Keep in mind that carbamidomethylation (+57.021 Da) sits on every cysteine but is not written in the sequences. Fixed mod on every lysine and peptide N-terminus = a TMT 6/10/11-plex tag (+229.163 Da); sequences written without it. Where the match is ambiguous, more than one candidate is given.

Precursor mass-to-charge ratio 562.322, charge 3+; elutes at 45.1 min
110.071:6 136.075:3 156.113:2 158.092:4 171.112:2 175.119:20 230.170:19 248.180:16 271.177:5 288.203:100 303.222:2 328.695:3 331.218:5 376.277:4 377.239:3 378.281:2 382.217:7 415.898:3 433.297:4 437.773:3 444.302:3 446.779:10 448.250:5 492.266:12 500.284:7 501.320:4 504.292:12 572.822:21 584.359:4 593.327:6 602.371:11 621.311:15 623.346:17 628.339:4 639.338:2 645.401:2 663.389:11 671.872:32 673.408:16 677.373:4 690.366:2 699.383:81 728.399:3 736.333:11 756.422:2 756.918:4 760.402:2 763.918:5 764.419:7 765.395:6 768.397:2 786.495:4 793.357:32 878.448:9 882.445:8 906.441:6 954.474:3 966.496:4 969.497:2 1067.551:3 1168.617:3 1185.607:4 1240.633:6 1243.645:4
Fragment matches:
175.119	y1+ +R
288.203	y2+ +L
500.284	y4+ +PD
328.695	y5++ +R
331.218	b1+ +T
444.302	b2+ +L
501.320	b3+ +G
602.371	b4+ +T
673.408	b5+ +A
786.495	b6+ +I
699.383	b11++
158.092	y1-NH3+
271.177	y2-NH3+
768.397	y6-NH3+
882.445	y7-NH3+
584.359	b4-H2O+
303.222	a1+
171.112	int. LG
230.170	whole tag
Interpretation: TLGTAINERPDLR, secure
Modified residues: only the fixed ones; Elemental formula: C69[13C]4H126N21[15N]O23; Theoretical neutral mass: 1683.9471 Da; Order taken from the database: N7-E8, P10-D11

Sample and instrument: Species in the dataset: Homo sapiens and Mus musculus. The proteins had been digested by trypsin. The fragments were produced by HCD.